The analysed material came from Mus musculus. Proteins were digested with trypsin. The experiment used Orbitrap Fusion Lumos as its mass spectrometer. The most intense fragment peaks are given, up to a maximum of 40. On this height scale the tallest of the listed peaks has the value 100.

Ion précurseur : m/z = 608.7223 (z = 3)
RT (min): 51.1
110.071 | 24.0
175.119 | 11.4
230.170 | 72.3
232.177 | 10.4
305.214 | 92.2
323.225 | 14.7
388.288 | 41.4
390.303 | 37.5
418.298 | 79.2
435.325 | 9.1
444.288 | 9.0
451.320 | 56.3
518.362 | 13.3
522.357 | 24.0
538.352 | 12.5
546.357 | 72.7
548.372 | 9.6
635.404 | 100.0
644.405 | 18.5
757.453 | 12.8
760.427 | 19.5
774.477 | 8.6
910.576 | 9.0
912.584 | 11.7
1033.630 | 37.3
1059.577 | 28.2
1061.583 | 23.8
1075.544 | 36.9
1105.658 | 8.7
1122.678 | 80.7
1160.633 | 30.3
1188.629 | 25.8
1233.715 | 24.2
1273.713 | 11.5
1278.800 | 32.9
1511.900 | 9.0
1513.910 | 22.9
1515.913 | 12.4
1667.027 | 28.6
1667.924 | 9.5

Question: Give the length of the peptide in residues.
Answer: 8 residues in total.

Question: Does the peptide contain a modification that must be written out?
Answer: Yes, the peptide bears a TMTpro tag on the N-terminus, a TMTpro tag on K5 and a TMTpro tag on K8.

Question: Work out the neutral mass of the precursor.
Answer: In daltons, 1823.145, from (m/z − 1.00728) × 3.

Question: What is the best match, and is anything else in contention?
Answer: {"(tmtpro)-LQPNK(tmtpro)PSK(tmtpro)": 0.99}

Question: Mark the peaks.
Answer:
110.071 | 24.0 n/a
175.119 | 11.4 n/a
230.170 | 72.3 n/a
232.177 | 10.4 n/a
305.214 | 92.2 tag ion
323.225 | 14.7 n/a
388.288 | 41.4 n/a
390.303 | 37.5 a1
418.298 | 79.2 b1
435.325 | 9.1 n/a
444.288 | 9.0 n/a
451.320 | 56.3 y1
518.362 | 13.3 a2
522.357 | 24.0 n/a
538.352 | 12.5 y2
546.357 | 72.7 b2
548.372 | 9.6 n/a
635.404 | 100.0 y3
644.405 | 18.5 PNK(tmtpro) internal
757.453 | 12.8 b4
760.427 | 19.5 n/a
774.477 | 8.6 n/a
910.576 | 9.0 n/a
912.584 | 11.7 prec 2+
1033.630 | 37.3 n/a
1059.577 | 28.2 n/a
1061.583 | 23.8 n/a
1075.544 | 36.9 n/a
1105.658 | 8.7 n/a
1122.678 | 80.7 n/a
1160.633 | 30.3 n/a
1188.629 | 25.8 n/a
1233.715 | 24.2 n/a
1273.713 | 11.5 n/a
1278.800 | 32.9 y6
1511.900 | 9.0 n/a
1513.910 | 22.9 n/a
1515.913 | 12.4 n/a
1667.027 | 28.6 n/a
1667.924 | 9.5 n/a

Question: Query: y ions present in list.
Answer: y1, y2, y3 and y6.

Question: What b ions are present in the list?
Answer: b1, b2 and b4.

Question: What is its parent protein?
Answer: Protein SDA1 homolog (Sdad1, Q80UZ2), residues 47 to 54.